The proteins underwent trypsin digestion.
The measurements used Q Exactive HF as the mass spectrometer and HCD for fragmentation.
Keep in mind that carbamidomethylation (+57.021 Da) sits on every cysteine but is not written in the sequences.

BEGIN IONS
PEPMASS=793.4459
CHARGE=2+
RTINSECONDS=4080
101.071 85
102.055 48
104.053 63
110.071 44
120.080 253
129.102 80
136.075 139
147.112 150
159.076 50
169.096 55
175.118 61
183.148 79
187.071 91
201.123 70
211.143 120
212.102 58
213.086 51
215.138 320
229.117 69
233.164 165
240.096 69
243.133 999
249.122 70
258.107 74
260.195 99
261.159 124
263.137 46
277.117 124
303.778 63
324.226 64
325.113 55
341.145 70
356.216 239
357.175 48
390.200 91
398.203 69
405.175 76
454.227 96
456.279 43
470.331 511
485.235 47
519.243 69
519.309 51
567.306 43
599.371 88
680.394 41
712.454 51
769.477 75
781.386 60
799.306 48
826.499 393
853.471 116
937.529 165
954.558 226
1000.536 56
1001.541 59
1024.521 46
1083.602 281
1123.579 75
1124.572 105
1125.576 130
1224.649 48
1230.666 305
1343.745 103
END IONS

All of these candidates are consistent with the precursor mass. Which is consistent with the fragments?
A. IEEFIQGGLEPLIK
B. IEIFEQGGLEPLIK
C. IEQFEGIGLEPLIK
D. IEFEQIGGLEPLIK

The answer is B. Matched ions (b and y): 11 for A, 13 for B, 8 for C and 11 for D.

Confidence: 0.99
Peak annotations:
y1: 147.112
y2: 260.195
y4: 470.331
y5: 599.371
y6: 712.454
y7: 769.477
y8: 826.499
y9: 954.558
y10: 1083.602
y11: 1230.666
y12: 1343.745
b2: 243.133
b3: 356.216
y1-H2O: 129.102
y9-NH3: 937.529
a2: 215.138
internal PL-CO: 183.148
internal PL: 211.143
internal IF-CO: 233.164
internal EQ-H2O: 240.096
internal FE-CO: 249.122
internal EQ: 258.107
internal IF: 261.159
internal FE: 277.117
internal PLI: 324.226
internal GGLE: 357.175
internal EIF: 390.200
internal FEQ: 405.175
internal EIFE: 519.243
immonium Q: 101.071
immonium E: 102.055
immonium F: 120.080